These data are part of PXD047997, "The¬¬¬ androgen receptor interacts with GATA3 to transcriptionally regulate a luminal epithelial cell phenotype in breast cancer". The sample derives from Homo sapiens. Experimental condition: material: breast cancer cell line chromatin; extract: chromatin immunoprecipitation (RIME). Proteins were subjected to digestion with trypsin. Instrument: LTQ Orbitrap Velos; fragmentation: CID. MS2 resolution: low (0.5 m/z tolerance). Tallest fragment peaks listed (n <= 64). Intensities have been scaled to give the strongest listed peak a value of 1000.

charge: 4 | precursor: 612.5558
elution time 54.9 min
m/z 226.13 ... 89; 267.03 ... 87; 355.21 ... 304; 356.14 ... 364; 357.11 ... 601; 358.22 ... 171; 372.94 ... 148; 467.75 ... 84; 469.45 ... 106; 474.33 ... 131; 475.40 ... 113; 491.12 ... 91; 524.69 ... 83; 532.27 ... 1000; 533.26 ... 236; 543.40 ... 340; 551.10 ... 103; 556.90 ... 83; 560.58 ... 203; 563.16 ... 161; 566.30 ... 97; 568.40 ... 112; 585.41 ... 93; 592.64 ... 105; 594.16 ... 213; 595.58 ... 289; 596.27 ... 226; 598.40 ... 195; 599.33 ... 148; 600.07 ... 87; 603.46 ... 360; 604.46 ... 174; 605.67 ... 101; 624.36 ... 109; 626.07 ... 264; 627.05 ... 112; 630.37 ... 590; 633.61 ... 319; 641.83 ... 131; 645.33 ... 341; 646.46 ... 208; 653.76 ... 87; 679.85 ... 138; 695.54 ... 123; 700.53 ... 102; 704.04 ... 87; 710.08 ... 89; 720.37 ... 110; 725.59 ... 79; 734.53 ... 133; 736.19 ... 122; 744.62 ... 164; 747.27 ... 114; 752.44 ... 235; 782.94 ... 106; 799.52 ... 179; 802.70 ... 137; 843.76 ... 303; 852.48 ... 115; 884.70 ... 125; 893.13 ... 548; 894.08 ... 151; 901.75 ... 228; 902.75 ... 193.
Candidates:
* N[Deamidated]GFIQSLKDDPSQSANVLGEAQK, about even, 45%
Precursor neutral mass: 2446.194 Da
Identified fragments:
532.27: y_5+
645.33: y_6+
744.62: y_7+
852.48: b_16++
893.13: b_17-H2O++
533.26: y_5+ M+1